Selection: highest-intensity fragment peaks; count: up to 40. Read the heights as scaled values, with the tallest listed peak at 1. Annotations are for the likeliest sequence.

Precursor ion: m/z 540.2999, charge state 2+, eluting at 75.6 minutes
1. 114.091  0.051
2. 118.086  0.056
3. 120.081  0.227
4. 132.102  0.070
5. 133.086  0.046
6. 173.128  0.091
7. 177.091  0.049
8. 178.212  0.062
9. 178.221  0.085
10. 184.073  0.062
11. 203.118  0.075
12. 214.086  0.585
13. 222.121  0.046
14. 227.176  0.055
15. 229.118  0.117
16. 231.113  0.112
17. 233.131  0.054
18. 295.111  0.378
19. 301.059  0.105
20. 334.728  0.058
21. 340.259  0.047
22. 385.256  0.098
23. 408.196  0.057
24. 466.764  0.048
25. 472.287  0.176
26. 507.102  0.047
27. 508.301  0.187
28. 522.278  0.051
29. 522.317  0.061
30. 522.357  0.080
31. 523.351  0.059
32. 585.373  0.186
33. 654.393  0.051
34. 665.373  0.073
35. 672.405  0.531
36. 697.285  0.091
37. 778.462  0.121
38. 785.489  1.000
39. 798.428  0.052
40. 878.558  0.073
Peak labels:
- y1 +L, 132.102
- y3 +PR, 385.256
- y4 +S, 472.287
- y5 +I, 585.373
- y6 +S, 672.405
- y7 +L, 785.489
- y8++ +M(ox), 466.764
- b2 +FM(ox), 295.111
- b3 +L, 408.196
- y1-H2O, 114.091
- y6-H2O, 654.393
- b2-CH4SO, 231.113
- p-CH4SO++, 508.301
- imm F, 120.081
Call: FM(ox)LSISPRL [0.99]
Mods: oxidation on M2; Formula: C49H82N12O13S; Theoretical neutral mass: 1078.5845 Da; Source protein: Antigen peptide transporter 2 (TAP2, Q03519); Measured neutral mass: 1078.585 Da; Stretches of unproven order: P7-R8

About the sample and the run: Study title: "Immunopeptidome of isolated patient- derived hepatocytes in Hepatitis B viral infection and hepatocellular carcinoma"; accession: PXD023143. Origin (species): Homo sapiens. Conditions of this sample: extract: HLA-I bound peptides (immunoprecipitation). Undigested sample; no protease applied. Fragmentation: HCD; instrument: Orbitrap Fusion Lumos.